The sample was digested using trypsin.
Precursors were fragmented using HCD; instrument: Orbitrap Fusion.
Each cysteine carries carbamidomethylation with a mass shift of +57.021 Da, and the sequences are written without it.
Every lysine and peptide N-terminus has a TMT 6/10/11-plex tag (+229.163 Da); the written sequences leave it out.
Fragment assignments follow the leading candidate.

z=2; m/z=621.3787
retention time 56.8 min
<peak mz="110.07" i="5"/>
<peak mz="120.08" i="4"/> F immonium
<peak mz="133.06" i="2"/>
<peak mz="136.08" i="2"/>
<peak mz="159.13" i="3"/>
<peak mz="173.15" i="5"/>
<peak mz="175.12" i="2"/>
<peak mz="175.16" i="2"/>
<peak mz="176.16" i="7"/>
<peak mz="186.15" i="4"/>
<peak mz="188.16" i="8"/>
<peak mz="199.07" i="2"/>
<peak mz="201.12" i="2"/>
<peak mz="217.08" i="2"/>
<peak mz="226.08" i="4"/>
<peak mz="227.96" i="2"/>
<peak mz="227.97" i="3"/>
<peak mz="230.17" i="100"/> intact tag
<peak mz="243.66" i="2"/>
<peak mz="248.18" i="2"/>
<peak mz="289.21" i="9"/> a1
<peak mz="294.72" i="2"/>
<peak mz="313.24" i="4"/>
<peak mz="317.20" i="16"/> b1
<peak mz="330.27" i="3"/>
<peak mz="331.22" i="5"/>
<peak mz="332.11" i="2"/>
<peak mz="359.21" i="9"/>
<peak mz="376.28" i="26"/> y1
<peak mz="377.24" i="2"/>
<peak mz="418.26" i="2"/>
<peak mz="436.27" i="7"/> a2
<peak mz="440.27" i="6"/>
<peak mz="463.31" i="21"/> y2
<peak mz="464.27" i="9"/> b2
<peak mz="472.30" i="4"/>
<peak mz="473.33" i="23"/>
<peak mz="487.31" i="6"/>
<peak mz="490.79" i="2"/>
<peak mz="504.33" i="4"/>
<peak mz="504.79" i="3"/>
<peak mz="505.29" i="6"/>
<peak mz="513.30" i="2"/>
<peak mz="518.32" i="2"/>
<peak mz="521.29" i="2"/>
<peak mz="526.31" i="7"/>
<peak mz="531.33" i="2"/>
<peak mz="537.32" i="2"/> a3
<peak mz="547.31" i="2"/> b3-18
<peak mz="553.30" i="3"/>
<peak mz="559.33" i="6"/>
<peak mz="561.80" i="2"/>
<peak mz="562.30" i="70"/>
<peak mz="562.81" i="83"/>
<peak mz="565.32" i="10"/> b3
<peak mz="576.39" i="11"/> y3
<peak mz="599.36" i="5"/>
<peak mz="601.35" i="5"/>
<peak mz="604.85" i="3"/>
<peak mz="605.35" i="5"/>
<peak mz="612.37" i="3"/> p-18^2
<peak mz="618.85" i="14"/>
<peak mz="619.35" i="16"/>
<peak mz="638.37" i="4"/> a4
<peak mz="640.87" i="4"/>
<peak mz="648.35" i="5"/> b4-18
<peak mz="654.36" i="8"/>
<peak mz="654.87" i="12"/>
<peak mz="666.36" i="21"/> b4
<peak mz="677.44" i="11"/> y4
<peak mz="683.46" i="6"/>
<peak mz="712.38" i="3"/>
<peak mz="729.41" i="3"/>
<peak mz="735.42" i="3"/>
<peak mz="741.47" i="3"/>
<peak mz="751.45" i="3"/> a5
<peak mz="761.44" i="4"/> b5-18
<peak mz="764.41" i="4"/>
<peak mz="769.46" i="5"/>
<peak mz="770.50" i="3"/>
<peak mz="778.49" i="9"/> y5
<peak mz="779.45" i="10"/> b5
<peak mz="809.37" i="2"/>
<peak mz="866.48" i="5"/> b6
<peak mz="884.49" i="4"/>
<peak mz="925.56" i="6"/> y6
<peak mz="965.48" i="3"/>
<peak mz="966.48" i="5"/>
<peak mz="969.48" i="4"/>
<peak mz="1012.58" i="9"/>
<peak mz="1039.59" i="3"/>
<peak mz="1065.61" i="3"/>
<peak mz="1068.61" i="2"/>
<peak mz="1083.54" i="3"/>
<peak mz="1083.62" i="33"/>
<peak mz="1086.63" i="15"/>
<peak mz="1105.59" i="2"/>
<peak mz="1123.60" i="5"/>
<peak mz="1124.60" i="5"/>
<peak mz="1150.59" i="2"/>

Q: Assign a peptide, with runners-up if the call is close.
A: SFTTLSK (confidence 99%)

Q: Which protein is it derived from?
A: Protein slender lobes (sle, Q8INM3), residues 262 to 268.

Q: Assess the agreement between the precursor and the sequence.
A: Computed m/z 621.3789, giving -0.4 ppm error.

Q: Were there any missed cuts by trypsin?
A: No missed cleavages.

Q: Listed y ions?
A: y1, y2, y3, y4, y5 and y6.